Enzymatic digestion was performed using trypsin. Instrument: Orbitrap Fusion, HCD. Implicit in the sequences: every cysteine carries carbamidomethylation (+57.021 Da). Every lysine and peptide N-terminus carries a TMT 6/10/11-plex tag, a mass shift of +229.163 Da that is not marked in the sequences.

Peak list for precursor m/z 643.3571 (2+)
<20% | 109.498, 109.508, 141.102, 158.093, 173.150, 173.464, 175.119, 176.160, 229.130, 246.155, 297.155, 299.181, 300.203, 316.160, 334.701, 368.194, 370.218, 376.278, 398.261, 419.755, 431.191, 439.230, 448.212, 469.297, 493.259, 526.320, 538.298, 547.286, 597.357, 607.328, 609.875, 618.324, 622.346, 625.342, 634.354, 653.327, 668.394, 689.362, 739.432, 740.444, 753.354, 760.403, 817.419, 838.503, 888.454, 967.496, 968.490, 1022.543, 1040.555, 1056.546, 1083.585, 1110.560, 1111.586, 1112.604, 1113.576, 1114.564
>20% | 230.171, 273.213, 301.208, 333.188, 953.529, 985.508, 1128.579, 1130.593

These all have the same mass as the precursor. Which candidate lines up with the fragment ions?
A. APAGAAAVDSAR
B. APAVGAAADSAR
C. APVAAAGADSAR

A

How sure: 99%
Peak assignments: 985.508 [y11]; 301.208 [b1]; 333.188 [y3]; 230.171 [whole tag]; 273.213 [a1]; 953.529 [b9]; 739.432 [b7]; 175.119 [y1]; 817.419 [y9]; 668.394 [b6]; 888.454 [y10]; 597.357 [b5]; 838.503 [b8]; 634.354 [parent-H2O^2]; 689.362 [y7]; 1111.586 [b11]; 968.490 [y11-NH3]; 1040.555 [b10]; 439.230 [PAGAAA internal]; 469.297 [b3]; 493.259 [y11^2]; 431.191 [y4-NH3]; 967.496 [y11-H2O]; 618.324 [y6]; 760.403 [y8]; 526.320 [b4]; 158.093 [y1-NH3]; 316.160 [y3-NH3]; 229.130 [y2-NH3]; 448.212 [y4]; 368.194 [PAGAA internal]; 297.155 [PAGA internal]; 398.261 [b2]; 547.286 [y5]; 246.155 [y2]; 1022.543 [b10-H2O]